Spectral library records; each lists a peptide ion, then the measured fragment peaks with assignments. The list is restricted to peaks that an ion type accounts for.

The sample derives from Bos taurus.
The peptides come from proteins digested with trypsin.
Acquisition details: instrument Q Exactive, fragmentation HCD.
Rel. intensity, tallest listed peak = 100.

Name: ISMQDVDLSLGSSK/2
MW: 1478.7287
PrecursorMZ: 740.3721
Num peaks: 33
147.1127 18 y1
171.1131 10 LG internal
173.1283 21 a2
191.0847 10 SM-CO internal
201.1231 29 b2
219.0798 9 SM internal
234.1447 8 y2
244.0933 13 QD internal
260.1062 28 MQ internal
314.1529 19 b3-H2O
321.1772 9 y3
347.1390 10 SMQ internal
375.1341 16 MQD internal
378.1983 31 y4
460.2238 6 b4
462.1660 12 SMQD internal
491.2816 17 y5
565.7891 17 y11-H2O 2+
574.7943 8 y11 2+
578.3147 41 y6
631.8022 7 y12-NH3 2+
640.3145 14 y12 2+
691.4046 28 y7
806.4268 71 y8
905.4956 44 y9
1002.5087 8 y10-H2O
1020.5217 100 y10
1130.5717 8 y11-H2O
1131.5565 32 y11-NH3
1148.5811 45 y11
1279.6193 20 y12
1349.6259 7 y13-NH3
1366.6554 30 y13
Confidence: 0.99

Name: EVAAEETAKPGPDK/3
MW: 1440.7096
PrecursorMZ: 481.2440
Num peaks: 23
143.0822 40 AA internal
147.1126 67 y1
173.0920 23 TA internal
200.1398 16 AK internal
201.0881 31 AE internal
201.1239 89 a2
211.1083 32 b2-H2O
229.1179 23 b2
282.1448 50 b3-H2O
407.2261 21 y8 2+
462.7452 29 y9-H2O 2+
471.7460 24 y9 2+
475.5672 18 precursor-NH3 3+
495.2565 19 y5-H2O
513.2658 100 y5
527.2641 79 y10-H2O 2+
536.2709 81 y10 2+
571.7910 83 y11 2+
607.3038 54 y12 2+
641.3582 17 y6
712.4015 22 y7
813.4408 34 y8
942.4888 36 y9
Confidence: 0.99

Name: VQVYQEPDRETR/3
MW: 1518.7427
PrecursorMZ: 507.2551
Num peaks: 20
175.1192 6 y1
200.1393 2 a2
211.1074 12 b2-NH3
228.1345 24 b2
276.1671 17 y2
281.1590 4 y4 2+
292.1301 2 YQ internal
327.2031 2 b3
387.1989 11 y6 2+
451.7218 4 y7 2+
515.7504 7 y8 2+
561.3088 5 y4
588.7734 2 y9-NH3 2+
597.2822 38 y9 2+
638.3079 4 y10-NH3 2+
646.8162 100 y10 2+
702.3323 27 y11-NH3 2+
710.8457 20 y11 2+
756.3608 7 y6-NH3
885.4047 3 y7-NH3
Confidence: 0.99